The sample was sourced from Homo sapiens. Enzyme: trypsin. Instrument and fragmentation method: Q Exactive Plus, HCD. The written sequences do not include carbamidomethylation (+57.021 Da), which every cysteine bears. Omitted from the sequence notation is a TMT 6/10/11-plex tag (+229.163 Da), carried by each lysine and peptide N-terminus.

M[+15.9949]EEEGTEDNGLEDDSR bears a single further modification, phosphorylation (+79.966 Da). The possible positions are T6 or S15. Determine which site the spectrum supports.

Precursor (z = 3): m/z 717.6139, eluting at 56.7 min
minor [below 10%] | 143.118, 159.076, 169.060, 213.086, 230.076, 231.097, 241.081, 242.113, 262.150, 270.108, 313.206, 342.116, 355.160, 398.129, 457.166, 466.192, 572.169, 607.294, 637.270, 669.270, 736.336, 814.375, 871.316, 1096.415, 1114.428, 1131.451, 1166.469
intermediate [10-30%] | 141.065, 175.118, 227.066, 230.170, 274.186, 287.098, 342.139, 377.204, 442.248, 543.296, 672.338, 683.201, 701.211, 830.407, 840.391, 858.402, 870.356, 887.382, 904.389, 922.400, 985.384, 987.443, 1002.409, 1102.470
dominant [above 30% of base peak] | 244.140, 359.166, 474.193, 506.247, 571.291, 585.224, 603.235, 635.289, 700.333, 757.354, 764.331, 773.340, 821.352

S15, not T6, is consistent with y4 at 572.169, y5 at 701.211 and b6 at 922.400. The answer is S15, corresponding to M[+15.9949]EEEGTEDNGLEDDS[+79.9663]R.

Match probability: 0.99
Assigned peaks:
603.24,y5-H3PO4
359.17,y3-H3PO4
773.34,y7-H3PO4
474.19,y4-H3PO4
700.33,b4-CH4SO
764.33,b4
635.29,b3
757.35,b5-CH4SO
821.35,b5
571.29,b3-CH4SO
506.25,b2
244.14,y2-H3PO4
887.38,y8-H3PO4
1002.41,y9-H3PO4
442.25,b2-CH4SO
904.39,b6-H2O
175.12,y1
377.20,b1
858.40,b6-CH4SO
1102.47,b8-CH4SO
922.40,b6
230.17,intact tag
683.20,y5-H2O
141.07,int(GT-H2O)
987.44,b7-CH4SO
287.10,int(DNG)
701.21,y5
572.17,y4
736.34,a4
159.08,int(GT)
871.32,y7
230.08,int(DN)
1131.45,y10-H3PO4
342.12,y2
1166.47,b8
607.29,a3
231.10,int(TE)
213.09,int(TE-H2O)